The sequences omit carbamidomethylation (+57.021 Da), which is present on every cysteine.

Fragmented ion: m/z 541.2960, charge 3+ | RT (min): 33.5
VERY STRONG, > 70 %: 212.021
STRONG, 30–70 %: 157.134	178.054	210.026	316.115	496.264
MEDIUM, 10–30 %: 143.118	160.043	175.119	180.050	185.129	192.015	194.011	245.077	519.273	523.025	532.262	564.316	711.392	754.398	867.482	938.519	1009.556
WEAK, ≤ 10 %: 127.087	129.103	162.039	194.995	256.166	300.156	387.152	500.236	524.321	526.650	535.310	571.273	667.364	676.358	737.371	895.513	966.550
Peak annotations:
m/z 175.119: y1
m/z 496.264: y4
m/z 667.364: y5
m/z 754.398: y6
m/z 867.482: y7
m/z 938.519: y8
m/z 1009.556: y9
m/z 185.129: b2
m/z 300.156: b3
m/z 500.236: b5
m/z 157.134: a2
m/z 256.166: internal ALA
m/z 316.115: internal ADE
m/z 387.152: internal ADEA
Top hit: LADEALAALSK(+43.01)PSHR (good, 90%)
Mods: carbamylation on K11
Theoretical neutral mass: 1620.8584 Da
Precursor mass error: +4.8 ppm
Cleavages seen: 10 of 14
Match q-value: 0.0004
Protein: ATP synthase subunit b (atpF, A0A0S4KST1)
Location: 154-168
Species: Candidatus Nitrospira
Residues whose order the peaks leave open: L1-A2, E4-A5, P12-H14

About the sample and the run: The sample was taken from Candidatus Nitrospira inopinata. Proteins were proteolysed with trypsin. The fragmentation method was HCD, and the measurements were made on Q Exactive HF.